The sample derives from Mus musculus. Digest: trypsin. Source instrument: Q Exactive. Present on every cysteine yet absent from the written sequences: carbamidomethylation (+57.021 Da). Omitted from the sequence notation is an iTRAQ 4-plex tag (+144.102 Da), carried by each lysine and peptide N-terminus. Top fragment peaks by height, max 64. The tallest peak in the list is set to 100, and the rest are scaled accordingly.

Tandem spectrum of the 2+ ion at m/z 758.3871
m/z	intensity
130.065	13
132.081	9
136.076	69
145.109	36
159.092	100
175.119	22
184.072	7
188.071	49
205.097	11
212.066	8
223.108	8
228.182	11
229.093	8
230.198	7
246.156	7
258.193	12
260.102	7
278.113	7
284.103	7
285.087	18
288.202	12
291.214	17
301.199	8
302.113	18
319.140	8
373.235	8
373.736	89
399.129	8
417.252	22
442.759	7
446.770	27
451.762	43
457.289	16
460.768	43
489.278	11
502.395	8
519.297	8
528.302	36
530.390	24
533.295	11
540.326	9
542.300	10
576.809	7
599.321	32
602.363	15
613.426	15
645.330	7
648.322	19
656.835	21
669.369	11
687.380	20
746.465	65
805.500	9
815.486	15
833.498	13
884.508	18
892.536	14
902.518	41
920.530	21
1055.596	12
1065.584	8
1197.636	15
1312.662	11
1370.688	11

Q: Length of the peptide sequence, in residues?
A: Its length is 10 residues.

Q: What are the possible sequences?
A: LKTDSSYNNW 99%

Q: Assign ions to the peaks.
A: 159.092 [W immonium], 136.076 [Y immonium], 746.465 [b4], 460.768 [b6^2], 451.762 [b6-H2O^2], 902.518 [b6-H2O], 145.109 [whole tag], 599.321 [b8^2], 530.390 [b2], 417.252 [b5^2], 920.530 [b6], 302.113 [y2-NH3], 1197.636 [b8], 815.486 [b5-H2O], 613.426 [b3-H2O], 892.536 [a6], 833.498 [b5], 258.193 [b1], 489.278 [internal-KTD], 205.097 [y1], 533.295 [b7-H2O^2], 542.300 [b7^2], 805.500 [a5], 1065.584 [b7-H2O], 229.093 [internal-NN], 502.395 [a2], 319.140 [y2], 230.198 [a1], 278.113 [internal-YN]

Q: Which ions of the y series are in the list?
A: y1 and y2.

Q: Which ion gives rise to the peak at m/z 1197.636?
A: m/z 1197.636 is identified as b8, representing the first 8 residues (LKTDSSYN), charge 1+.